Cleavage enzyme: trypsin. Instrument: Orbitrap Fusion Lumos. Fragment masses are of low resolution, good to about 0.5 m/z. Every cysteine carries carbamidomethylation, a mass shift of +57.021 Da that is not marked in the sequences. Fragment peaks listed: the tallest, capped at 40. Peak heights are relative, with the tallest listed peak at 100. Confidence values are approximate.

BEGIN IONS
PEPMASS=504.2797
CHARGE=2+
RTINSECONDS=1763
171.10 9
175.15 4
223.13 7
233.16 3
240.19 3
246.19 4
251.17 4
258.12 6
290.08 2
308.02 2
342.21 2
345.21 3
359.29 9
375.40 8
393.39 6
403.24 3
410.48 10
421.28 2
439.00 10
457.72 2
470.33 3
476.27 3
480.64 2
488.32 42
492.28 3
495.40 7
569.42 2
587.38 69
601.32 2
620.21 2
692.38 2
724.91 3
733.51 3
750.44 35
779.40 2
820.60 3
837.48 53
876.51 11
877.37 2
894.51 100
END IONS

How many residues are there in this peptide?
The peptide has 9 residues.

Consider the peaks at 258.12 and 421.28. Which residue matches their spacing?
It works out to 163.16, which fits tyrosine (Y) (residue mass 163.06).

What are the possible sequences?
LGSYVELAR, almost certain

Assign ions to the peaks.
b2 (171.10), y1 (175.15), b3-H2O (240.19), y2 (246.19), b3 (258.12), y3-NH3 (342.21), y3 (359.29), b4-H2O (403.24), y7-H2O++ (410.48), b4 (421.28), y8-H2O++ (439.00), y4-H2O (470.33), y4 (488.32), a5 (492.28), prec-H2O++ (495.40), y5-H2O (569.42), y5 (587.38), y6-NH3 (733.51), y6 (750.44), y7 (837.48), y8-H2O (876.51), y8-H2O isotope (877.37), y8 (894.51)

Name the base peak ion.
The ion y8 gives the peak at m/z 894.51; it corresponds to the last 8 residues (GSYVELAR), charge 1+.